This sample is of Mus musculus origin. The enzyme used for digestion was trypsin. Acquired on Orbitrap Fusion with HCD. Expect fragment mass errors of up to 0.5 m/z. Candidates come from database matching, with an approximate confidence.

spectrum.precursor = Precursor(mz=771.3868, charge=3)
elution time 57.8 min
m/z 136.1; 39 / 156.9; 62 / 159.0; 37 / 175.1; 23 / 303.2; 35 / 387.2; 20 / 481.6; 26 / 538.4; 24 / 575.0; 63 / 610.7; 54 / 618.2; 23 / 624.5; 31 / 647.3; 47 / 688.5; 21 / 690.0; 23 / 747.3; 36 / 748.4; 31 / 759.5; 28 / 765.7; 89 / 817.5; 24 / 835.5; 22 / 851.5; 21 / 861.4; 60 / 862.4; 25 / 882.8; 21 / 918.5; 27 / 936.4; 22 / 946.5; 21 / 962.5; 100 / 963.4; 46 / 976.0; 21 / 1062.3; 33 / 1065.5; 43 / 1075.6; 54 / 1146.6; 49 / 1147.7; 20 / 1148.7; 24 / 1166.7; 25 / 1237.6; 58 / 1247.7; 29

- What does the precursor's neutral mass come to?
  Evaluating 3 × (m/z − 1.00728) gives 2311.139 Da.

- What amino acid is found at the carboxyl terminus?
  Arginine, written R.

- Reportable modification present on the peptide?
  No, nothing to report.

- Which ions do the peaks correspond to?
  159.0 → imm(W)
175.1 → y1
303.2 → y2
387.2 → b3-H2O
538.4 → y8(2+)
575.0 → b10-H2O(2+)
618.2 → y4
624.5 → y10(2+)
647.3 → b5
747.3 → y5
765.7 → prec-H2O(3+)
817.5 → b7-H2O
835.5 → b7
861.4 → y6
862.4 → y6 M+1
918.5 → b8-H2O
936.4 → b8
962.5 → y7
963.4 → y7 M+1
1065.5 → b9
1075.6 → y8
1146.6 → y9
1147.7 → y9 M+1
1166.7 → b10
1237.6 → b11
1247.7 → y10

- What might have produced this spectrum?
  RTFLETSTETALTNEWEKR - confident, 99%

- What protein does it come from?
  Band 4.1-like protein 3 (Epb41l3, Q9WV92), residues 579 to 597.